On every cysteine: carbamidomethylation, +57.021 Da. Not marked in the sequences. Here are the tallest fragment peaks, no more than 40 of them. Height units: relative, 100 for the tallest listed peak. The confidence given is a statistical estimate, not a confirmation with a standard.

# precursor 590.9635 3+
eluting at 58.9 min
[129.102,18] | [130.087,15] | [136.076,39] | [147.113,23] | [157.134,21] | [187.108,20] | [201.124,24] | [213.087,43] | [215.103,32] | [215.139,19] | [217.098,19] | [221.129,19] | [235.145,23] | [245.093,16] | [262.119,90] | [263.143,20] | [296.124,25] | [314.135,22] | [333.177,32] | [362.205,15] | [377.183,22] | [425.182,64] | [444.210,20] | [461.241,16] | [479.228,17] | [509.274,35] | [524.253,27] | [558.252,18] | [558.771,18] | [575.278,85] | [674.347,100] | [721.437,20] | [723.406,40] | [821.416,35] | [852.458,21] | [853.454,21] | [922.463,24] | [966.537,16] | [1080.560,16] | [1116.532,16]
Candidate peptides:
* FNYVLPDTFVNQGEK (high)
Modified residues: none | Chemical formula: C82H119N19O25 | Theoretical neutral mass: 1769.8625 Da | Error: +3.5 ppm | Share of listed intensity explained: 64% | Backbone bonds with an ion: 9 of 14 | Measured neutral mass: 1769.869 Da | Residues whose order the peaks leave open: F1-N2, L5-D7, N11-Q12, G13-E14
Marked peaks:
m/z 674.35: y_6
m/z 262.12: b_2
m/z 575.28: y_5
m/z 425.18: b_3
m/z 213.09: int PD
m/z 136.08: Imm-Y
m/z 821.42: y_7
m/z 333.18: y_3
m/z 524.25: b_4
m/z 296.12: int PDT-H2O
m/z 922.46: y_8
m/z 147.11: y_1
m/z 377.18: int NYV
m/z 314.14: int PDT
m/z 444.21: y_4-NH3
m/z 558.25: y_5-NH3
m/z 129.10: y_1-H2O
m/z 558.77: y_10-H2O^2+
m/z 245.09: b_2-NH3
m/z 1116.53: y_10-H2O
m/z 130.09: y_1-NH3

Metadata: The digesting enzyme was trypsin. For these spectra the fragmentation method was HCD.